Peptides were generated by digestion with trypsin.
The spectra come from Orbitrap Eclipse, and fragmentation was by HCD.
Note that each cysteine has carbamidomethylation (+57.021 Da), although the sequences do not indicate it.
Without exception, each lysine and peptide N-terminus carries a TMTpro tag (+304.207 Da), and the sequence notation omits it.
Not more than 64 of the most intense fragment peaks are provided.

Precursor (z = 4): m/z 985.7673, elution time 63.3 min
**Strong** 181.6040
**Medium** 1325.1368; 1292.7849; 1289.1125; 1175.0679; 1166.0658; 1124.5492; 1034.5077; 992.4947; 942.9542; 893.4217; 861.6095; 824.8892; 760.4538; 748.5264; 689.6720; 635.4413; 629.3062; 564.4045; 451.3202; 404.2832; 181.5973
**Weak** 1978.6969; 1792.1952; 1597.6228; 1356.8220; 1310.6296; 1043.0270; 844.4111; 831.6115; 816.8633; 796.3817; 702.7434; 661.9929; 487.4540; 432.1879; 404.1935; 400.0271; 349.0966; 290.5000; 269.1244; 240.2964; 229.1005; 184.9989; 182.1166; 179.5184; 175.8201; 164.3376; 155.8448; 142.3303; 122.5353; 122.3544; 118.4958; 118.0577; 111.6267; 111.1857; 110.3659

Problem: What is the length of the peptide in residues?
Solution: 29 residues long.

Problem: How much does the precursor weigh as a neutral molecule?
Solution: Using (m/z − 1.00728) × 4, the mass is 3939.040 Da.

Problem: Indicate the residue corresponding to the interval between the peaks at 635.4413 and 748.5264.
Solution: The spacing comes out at 113.0851. That corresponds to leucine or isoleucine (L/I), residue mass 113.0841.

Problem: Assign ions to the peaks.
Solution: 451.32 is y1 +K; 564.40 is y2 +I; 635.44 is y3 +A; 748.53 is y4 +I; 861.61 is y5 +L; 1292.78 is y9; 404.28 is b1 +V; 760.45 is b4 +QLD; 796.38 is b10 2+; 824.89 is b11 2+ +G; 893.42 is b12 2+ +H; 942.95 is b13 2+ +V; 992.49 is b14 2+ +V; 661.99 is b14 3+; 1124.55 is b16 2+ +TY; 1175.07 is b17 2+ +T; 1289.11 is b19 2+ +PM; 1034.51 is b15-NH3 2+; 1166.07 is b17-H2O 2+; 229.10 is internal PM; 269.12 is internal PGN; 432.19 is internal PGNY

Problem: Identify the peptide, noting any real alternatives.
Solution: VQLDCRECPEGHVVTYTPMAPGNYLIAIK [confident]

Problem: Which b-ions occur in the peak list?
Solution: b1, b4, b10, b11, b12, b13, b14, b16, b17 and b19.